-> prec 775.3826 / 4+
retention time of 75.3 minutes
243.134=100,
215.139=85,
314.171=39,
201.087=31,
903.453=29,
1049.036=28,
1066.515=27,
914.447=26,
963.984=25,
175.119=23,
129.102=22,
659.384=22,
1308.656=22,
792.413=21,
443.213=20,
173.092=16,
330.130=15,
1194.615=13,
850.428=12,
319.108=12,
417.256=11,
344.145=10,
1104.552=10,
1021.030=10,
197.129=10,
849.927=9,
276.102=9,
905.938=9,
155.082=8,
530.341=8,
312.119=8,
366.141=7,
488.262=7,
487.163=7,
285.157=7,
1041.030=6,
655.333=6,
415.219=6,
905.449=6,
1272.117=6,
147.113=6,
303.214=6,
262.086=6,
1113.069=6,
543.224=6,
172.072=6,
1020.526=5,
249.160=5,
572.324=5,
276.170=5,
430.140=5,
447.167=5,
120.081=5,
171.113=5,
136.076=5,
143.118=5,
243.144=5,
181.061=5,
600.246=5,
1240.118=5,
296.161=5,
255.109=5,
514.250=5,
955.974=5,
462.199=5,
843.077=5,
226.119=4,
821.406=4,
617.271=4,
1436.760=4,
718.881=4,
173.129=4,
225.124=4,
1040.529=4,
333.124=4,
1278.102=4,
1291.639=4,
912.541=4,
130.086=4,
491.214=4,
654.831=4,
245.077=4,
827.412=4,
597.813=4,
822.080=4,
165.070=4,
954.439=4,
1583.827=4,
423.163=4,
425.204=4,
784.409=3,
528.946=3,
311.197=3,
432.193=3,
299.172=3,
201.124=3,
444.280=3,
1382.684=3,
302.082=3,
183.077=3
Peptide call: LEAELGNM[+15.9949]QGLVEDFKNKYEDEINKR
Probability: 0.99
Modifications: oxidation on M8
Chemical formula: C133H212N36O47S
Share of listed intensity explained: 80%
Bond coverage: 21 of 25
Protein: Keratin, type II cytoskeletal 8 (KRT8, P05787)
Location: 161-186
Taxon: Homo sapiens
Neutral mass: 3097.501 Da
Residues whose order the peaks leave open: L1-E2, G6-M8, E20-D21
Peak labels:
y_1 175.119
y_2 303.214
y_3 417.256
y_4 530.341
y_5 659.384
y_7 903.453
y_8 1066.515
y_9 1194.615
y_9²⁺ 597.813
y_10 1308.656
y_10²⁺ 654.831
y_11 1436.760
y_11²⁺ 718.881
y_12 1583.827
y_12²⁺ 792.413
y_13²⁺ 849.927
y_14²⁺ 914.447
y_15²⁺ 963.984
y_16²⁺ 1020.526
y_17²⁺ 1049.036
y_18²⁺ 1113.069
y_21²⁺ 1272.117
b_2 243.134
b_3 314.171
b_4 443.213
y_10-NH3 1291.639
y_14-H2O²⁺ 905.449
y_14-NH3²⁺ 905.938
y_17-NH3²⁺ 1040.529
y_18-NH3²⁺ 1104.552
y_21-CH4SO²⁺ 1240.118
b_2-H2O 225.124
b_3-H2O 296.161
b_4-H2O 425.204
a_2 215.139
a_4 415.219
LG-CO internal 143.118
LG internal 171.113
GN internal 172.072
EA-CO internal 173.092
EA-H2O internal 183.077
EA internal 201.087
KN internal 243.144
ED internal 245.077
NM[+15.9949] internal 262.086
M[+15.9949]Q internal 276.102
FK internal 276.170
LGN internal 285.157
QGL internal 299.172
EAE-H2O internal 312.119
GNM[+15.9949] internal 319.108
EAE internal 330.130
M[+15.9949]QG internal 333.124
VED internal 344.145
LGNM[+15.9949] internal 432.193
GNM[+15.9949]Q internal 447.167
VEDF internal 491.214
Imm-F 120.081
Imm-Y 136.076
y_13²⁺ 13C 850.428
y_16²⁺ 13C 1021.030
y_17-NH3²⁺ 13C 1041.030

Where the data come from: Material from Homo sapiens was analysed. The sample: clinical group: histologically normal; time: fetal; material: liver; extract: basic reversed-phase peptide fractionation; method: basic reversed-phase fractionation, LTQ Orbitrap Elite; fraction: 18. Digestion protease: trypsin. Method used for fragmentation: HCD.